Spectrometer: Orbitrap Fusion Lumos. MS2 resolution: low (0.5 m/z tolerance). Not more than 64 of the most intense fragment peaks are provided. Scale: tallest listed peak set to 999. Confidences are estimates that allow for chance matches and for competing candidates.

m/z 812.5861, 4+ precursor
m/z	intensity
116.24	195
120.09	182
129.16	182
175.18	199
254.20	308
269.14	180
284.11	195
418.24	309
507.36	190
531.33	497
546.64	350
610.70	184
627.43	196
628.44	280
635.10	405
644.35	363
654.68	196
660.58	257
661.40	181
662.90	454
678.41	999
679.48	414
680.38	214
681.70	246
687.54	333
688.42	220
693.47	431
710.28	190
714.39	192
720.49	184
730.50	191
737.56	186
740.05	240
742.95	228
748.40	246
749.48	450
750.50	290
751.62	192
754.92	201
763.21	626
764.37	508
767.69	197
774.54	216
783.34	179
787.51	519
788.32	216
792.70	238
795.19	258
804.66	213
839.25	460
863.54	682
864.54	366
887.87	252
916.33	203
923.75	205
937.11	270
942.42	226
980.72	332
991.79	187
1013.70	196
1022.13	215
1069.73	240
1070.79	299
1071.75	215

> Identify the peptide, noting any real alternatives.
1. GERGEDS[+79.9663]S[+79.9663]EEKHLEEPGETQNAFLNER	fairly high

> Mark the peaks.
175.18: y1, 418.24: y3, 531.33: y4, 678.41: y5, 749.48: y6, 863.54: y7, 942.42: y16^2+, 644.35: b6, 937.11: b15^2+, 887.87: b15-H3PO4^2+, 783.34: a7, 120.09: imm(F), 679.48: y5 13C, 864.54: y7 13C

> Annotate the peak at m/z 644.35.
m/z 644.35 is labelled b6, which refers to the first 6 residues (GERGED), charge 1+.

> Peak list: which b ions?
b6 and b15.

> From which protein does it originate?
Secretogranin-1 (CHGB, P05060), residues 176 to 202.